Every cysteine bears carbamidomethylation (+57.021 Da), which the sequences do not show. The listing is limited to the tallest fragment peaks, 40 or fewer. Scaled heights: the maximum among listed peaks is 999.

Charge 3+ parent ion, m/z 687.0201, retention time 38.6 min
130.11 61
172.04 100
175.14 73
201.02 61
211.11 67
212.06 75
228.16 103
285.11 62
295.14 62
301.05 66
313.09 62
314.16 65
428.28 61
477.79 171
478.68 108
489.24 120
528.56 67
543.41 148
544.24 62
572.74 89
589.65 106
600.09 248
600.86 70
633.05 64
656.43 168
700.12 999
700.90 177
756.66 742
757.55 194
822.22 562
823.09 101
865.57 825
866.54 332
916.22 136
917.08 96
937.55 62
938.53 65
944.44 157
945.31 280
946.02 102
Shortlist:
  GNGTSMISLIM[+15.9949]PPRDQVAR (good)
Modifications: oxidation on M11
Theoretical neutral mass: 2058.0350 Da
Precursor mass error: +1.7 ppm
Cleavages seen: 11 of 18
Neutral mass: 2058.038 Da
Order not fixed by the main ion series: G1-N2, P12-A18
Ion assignments: b2 at 172.04, y1 at 175.14, a3 at 201.02, b3-H2O at 211.11, b3-NH3 at 212.06, y2-H2O at 228.16, b4-NH3 at 313.09, y9²⁺ at 543.41, y10²⁺ at 600.09, y11²⁺ at 656.43, y12²⁺ at 700.12, y13²⁺ at 756.66, y14²⁺ at 822.22, y15²⁺ at 865.57, y16²⁺ at 916.22, y8 at 938.53, y17²⁺ at 944.44

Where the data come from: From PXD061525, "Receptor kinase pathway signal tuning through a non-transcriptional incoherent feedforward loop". In terms of species, the sample is from Arabidopsis thaliana. Conditions of this sample: treatment: CLE45 peptide; material: seedlings; dose: 20 nM; time: 2 h treatment; extract: anti-GFP immunoprecipitate, MAKR5 gel band 60-100 kDa. Proteins were subjected to digestion with trypsin. Acquired on Orbitrap Fusion. Fragments were measured at unit resolution, so match them within 0.5 m/z.